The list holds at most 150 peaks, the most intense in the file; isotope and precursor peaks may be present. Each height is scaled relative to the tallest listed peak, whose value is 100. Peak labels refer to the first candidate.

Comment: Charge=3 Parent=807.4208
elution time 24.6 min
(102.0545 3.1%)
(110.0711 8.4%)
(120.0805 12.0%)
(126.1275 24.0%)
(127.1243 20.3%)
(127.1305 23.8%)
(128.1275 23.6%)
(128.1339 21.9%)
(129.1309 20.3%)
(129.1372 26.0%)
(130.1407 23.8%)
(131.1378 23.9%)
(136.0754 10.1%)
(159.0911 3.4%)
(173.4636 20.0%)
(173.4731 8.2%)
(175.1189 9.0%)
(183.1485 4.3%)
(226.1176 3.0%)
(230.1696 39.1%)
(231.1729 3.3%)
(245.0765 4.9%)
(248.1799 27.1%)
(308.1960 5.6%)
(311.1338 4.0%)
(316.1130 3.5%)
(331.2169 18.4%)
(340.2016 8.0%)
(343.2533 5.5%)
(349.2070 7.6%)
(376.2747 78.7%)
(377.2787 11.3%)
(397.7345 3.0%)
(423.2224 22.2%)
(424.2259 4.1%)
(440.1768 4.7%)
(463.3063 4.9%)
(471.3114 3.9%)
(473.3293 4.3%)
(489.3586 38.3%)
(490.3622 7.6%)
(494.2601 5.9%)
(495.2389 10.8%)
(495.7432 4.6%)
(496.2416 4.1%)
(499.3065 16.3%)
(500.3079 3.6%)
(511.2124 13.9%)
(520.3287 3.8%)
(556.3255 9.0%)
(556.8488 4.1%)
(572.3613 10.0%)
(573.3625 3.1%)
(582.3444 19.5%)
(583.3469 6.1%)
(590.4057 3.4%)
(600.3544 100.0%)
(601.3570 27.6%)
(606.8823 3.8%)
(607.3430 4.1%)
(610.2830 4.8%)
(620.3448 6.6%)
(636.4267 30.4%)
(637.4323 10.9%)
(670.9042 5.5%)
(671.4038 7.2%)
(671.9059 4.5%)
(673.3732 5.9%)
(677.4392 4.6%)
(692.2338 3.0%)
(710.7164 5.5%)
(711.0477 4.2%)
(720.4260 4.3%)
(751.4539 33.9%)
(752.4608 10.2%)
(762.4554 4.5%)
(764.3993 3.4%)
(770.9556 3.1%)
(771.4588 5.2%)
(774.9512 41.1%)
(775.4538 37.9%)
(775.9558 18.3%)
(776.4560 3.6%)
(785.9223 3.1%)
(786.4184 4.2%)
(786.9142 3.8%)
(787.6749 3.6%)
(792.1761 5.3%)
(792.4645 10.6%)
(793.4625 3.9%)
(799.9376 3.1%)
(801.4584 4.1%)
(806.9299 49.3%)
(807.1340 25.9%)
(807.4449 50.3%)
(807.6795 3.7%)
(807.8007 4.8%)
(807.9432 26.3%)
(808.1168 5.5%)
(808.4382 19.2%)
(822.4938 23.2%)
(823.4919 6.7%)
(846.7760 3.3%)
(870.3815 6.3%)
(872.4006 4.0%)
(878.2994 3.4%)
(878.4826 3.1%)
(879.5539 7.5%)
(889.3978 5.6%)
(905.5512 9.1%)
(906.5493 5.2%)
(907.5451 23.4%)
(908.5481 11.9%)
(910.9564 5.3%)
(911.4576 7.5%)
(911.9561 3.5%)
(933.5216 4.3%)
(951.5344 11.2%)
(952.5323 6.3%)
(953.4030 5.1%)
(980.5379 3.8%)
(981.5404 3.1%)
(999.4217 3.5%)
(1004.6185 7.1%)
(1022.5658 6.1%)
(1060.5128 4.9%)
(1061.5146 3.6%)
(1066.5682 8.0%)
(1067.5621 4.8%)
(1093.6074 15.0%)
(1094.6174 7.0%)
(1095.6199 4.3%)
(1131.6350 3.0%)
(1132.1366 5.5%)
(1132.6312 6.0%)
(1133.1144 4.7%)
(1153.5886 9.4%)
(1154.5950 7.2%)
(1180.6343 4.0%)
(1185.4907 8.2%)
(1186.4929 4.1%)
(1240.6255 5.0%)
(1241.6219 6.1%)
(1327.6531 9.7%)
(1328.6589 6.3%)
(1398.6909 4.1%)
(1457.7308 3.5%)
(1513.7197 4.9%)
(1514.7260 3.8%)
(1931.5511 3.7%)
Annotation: y1 +K[TMT6plex] at 376.2747 | y2 +I at 489.3586 | y3 +F at 636.4267 | y4 +D at 751.4539 | y5 +A at 822.4938 | y6 +E at 951.5344 | y7 +D at 1066.5682 | y8 +S at 1153.5886 | y9 +S at 1240.6255 | y10 +S at 1327.6531 | y11 +A at 1398.6909 | y12 +N[Deamidated] at 1513.7197 | y15^2+ +PPI at 910.9564 | b1 +[TMT6plex]-T at 331.2169 | b3 +PA at 499.3065 | b4 +T at 600.3544 | b7 +PPI at 907.5451 | b8 +N[Deamidated] at 1022.5658 | b9 +A at 1093.6074 | b10 +S at 1180.6343 | y6-H2O at 933.5216 | b4-H2O at 582.3444 | a3 at 471.3114 | a4 at 572.3613 | a7 at 879.5539 | internal DE at 245.0765 | internal PPI at 308.1960 | internal DEA at 316.1130 | internal PPIN[Deamidated] at 423.2224 | internal PPIN[Deamidated]A at 494.2601 | E immonium at 102.0545 | F immonium at 120.0805 | tag ion at 230.1696 | reporter ion at 126.1275 | reporter ion at 127.1243 | reporter ion at 127.1305 | reporter ion at 128.1275 | reporter ion at 128.1339 | reporter ion at 129.1309 | reporter ion at 129.1372 | reporter ion at 130.1407 | reporter ion at 131.1378 | tag ion isotope at 231.1729 | y1 isotope at 377.2787 | internal PPIN[Deamidated] isotope at 424.2259 | y2 isotope at 490.3622 | b3 isotope at 500.3079 | a4 isotope at 573.3625 | b4-H2O isotope at 583.3469 | b4 isotope at 601.3570 | y3 isotope at 637.4323 | y4 isotope at 752.4608 | y5 isotope at 823.4919 | b7 isotope at 908.5481 | y15^2+ isotope at 911.4576 | y15^2+ 2nd isotope at 911.9561 | y6 isotope at 952.5323 | y7 isotope at 1067.5621 | b9 isotope at 1094.6174 | b9 2nd isotope at 1095.6199 | y8 isotope at 1154.5950 | y9 isotope at 1241.6219 | y10 isotope at 1328.6589 | y12 isotope at 1514.7260
Rank 1: [TMT6plex]-TPATPPIN[Deamidated]ASSSDEADFIK[TMT6plex]
Probability correct: 0.99
Precursor mass error: -4.9 ppm | Matched intensity: 58% | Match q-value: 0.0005 | Species: Chaetomium thermophilum | Precursor neutral mass: 2419.241 Da

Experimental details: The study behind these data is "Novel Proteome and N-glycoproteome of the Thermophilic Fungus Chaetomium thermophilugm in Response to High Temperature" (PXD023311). The biological source of the sample is Thermochaetoides thermophila. Experimental condition: strain: CGMCC 3.17990; material: mycelium; medium: CCM medium; time: 3 days growth; temperature: 30, 50 and 55 °C mixed in one TMT set; fraction: 6. The sample was digested using trypsin. Note that the data were acquired on Q Exactive Plus with HCD fragmentation.